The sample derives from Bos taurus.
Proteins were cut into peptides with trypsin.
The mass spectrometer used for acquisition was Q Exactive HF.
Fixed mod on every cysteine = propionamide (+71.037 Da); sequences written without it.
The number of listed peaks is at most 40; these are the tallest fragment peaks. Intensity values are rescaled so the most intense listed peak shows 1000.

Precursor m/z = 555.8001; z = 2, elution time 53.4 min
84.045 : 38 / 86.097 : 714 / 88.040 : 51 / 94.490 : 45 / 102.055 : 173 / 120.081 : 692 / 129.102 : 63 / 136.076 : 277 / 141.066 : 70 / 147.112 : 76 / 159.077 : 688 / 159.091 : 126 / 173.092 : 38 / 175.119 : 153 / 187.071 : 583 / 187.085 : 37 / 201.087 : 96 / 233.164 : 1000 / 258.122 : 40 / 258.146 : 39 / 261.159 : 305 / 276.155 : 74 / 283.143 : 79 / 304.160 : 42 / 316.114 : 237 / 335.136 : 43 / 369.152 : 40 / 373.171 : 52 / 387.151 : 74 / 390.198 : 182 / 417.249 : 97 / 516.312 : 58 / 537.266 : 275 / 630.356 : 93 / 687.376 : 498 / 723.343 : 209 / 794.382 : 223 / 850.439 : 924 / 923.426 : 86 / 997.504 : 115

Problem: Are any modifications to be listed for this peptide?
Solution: None to report.

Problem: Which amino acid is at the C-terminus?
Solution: That is arginine (R).

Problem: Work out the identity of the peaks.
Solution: 175.12 is y1 | 304.16 is y2 | 417.25 is y3 | 516.31 is y4 | 630.36 is y5 | 687.38 is y6 | 850.44 is y7 | 997.50 is y8 | 261.16 is b2 | 233.16 is a2 | 335.14 is int(YGN) | 84.05 is immonium E-H2O | 86.10 is immonium L/I | 102.06 is immonium E | 120.08 is immonium F | 136.08 is immonium Y

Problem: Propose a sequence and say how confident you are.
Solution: LFYGNVIER
Probability: 99%

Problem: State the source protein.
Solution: UDP-glucuronosyltransferase (MGC152010, A0A3Q1MKS1), residues 174 to 182.

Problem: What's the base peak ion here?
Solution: Ion a2 is the peak at m/z 233.164: the first 2 residues (LF), charge 1+, minus CO.